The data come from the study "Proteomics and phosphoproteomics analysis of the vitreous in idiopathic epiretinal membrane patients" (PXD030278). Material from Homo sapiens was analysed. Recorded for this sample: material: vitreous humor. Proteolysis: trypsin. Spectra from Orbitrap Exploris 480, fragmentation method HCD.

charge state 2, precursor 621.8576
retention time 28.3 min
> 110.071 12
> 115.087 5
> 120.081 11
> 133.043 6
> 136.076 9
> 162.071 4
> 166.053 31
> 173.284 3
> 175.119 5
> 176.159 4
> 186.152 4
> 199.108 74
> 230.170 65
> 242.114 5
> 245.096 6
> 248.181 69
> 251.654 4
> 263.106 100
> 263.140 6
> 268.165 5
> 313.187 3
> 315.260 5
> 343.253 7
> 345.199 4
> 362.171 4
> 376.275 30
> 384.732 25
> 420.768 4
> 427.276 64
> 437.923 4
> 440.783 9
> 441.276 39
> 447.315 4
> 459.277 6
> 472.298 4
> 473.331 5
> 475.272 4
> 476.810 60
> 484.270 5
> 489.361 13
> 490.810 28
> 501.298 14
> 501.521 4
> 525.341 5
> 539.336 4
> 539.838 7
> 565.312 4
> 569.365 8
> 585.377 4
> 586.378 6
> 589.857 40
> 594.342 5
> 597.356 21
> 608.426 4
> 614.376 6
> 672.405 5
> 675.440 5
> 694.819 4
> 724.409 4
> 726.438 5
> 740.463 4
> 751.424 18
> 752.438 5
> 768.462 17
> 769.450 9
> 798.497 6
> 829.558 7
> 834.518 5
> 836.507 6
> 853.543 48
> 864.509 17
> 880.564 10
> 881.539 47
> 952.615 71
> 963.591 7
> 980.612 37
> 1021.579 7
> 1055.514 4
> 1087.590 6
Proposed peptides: {"[+229.1629]-DRIPGIVPM[+15.9949]": "99%"}
PTMs: a TMT 6/10/11-plex tag on the N-terminus and oxidation on M9; Molecular formula: C52[13C]4H96N13[15N]O15S; Bonds covered: 7 of 8; Protein match: Retinol-binding protein 3 (RBP3, P10745); Position in protein: 1009-1017; Precursor neutral mass: 1241.701 Da
Ion assignments:
166.05  y1
199.11  y2-CH4SO
230.17  intact tag
245.10  y2-H2O
263.11  y2
268.17  internal IPG
345.20  b1
362.17  y3
384.73  b5^2+
441.28  b6^2+
484.27  b2-NH3
490.81  b7^2+
501.30  b2
539.34  b8^2+
589.86  prec-CH4SO^2+
597.36  b3-NH3
614.38  b3
740.46  a5
751.42  b5-NH3
768.46  b5
834.52  y8-CH4SO
853.54  a6
864.51  b6-NH3
881.54  b6
952.62  a7
963.59  b7-NH3
980.61  b7